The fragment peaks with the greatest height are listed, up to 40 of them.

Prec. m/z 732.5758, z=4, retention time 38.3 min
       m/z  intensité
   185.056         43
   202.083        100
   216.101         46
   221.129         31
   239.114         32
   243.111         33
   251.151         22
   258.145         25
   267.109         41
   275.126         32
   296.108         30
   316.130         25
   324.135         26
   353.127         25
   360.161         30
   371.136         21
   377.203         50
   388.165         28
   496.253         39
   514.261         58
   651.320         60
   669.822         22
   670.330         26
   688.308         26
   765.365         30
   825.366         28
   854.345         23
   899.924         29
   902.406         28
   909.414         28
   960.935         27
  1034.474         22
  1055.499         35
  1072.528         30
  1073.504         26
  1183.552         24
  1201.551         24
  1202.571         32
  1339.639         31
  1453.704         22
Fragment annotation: no ion series assigned
Putative IDs: not identified
Measured neutral mass: 2926.274 Da

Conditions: The protein sample was treated with trypsin for digestion. Fragmentation by HCD; spectra measured on Q Exactive.